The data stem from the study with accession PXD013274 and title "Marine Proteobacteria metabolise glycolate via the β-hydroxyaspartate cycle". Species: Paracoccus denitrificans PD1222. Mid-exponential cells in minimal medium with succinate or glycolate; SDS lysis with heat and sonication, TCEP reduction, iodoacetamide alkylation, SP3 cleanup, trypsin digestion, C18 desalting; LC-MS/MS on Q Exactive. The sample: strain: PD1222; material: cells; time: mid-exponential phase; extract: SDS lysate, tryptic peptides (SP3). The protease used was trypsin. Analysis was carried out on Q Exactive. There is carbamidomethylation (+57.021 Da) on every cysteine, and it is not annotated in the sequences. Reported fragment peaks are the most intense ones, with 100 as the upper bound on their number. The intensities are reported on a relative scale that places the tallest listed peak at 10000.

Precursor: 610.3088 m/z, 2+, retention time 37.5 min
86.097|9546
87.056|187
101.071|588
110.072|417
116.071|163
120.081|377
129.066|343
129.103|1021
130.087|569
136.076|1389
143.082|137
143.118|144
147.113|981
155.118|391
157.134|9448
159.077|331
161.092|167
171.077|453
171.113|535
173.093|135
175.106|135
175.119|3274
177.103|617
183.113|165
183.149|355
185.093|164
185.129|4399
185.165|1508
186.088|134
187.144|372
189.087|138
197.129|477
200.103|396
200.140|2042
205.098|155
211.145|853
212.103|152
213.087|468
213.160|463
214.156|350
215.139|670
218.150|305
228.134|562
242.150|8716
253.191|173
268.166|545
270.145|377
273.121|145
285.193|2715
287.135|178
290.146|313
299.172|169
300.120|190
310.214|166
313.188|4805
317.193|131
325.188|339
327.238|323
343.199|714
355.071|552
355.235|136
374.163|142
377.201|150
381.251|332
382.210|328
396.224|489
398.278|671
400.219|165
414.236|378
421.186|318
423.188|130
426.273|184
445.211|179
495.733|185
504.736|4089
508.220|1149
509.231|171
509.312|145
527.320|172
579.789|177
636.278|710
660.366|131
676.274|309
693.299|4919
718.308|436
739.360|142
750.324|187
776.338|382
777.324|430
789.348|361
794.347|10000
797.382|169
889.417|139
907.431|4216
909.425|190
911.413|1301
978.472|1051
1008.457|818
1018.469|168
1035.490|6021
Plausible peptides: {"ALGAITGQSMDR": "99%"}
PTMs: none
Molecular formula: C49H86N16O18S
Theoretical neutral mass: 1218.6027 Da
Share of listed intensity explained: 74%
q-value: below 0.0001
Protein match: Uracil-xanthine permease (Pden_4693, A1BB60)
Protein positions: 321-332
Taxon: Paracoccus denitrificans
Fragment ions: Imm-L/I at 86.097, Imm-Q at 101.071, int. GA at 129.066, int. LG-CO at 143.118, a2 at 157.134, int. TG at 159.077, int. LG at 171.113, y1 at 175.119, b2 at 185.129, int. GQ at 186.088, int. IT-CO at 187.144, int. IT-H2O at 197.129, a3 at 214.156, int. IT at 215.139, b3 at 242.150, y2-NH3 at 273.121, a4 at 285.193, int. TGQ at 287.135, y2 at 290.146, b4 at 313.188, int. GAIT at 343.199, int. LGAI at 355.235, a5 at 398.278, int. ITGQ at 400.219, y3 at 421.186, b5 at 426.273, y8-H2O(2+) at 445.211, y4 at 508.220, b6-H2O at 509.312, b6 at 527.320, y5 at 636.278, y6-NH3 at 676.274, y6 at 693.299, y7-H2O at 776.338, y7-NH3 at 777.324, y7 at 794.347, y8-H2O at 889.417, y8 at 907.431, y9 at 978.472, y10-NH3 at 1018.469, y10 at 1035.490
Apparently also in the isolation window: VIPDGSGAFTEK [z=2] - y1 at 147.113, b2 at 213.160, b3 at 310.214, y3 at 377.201, y7 at 739.360, y9 at 911.413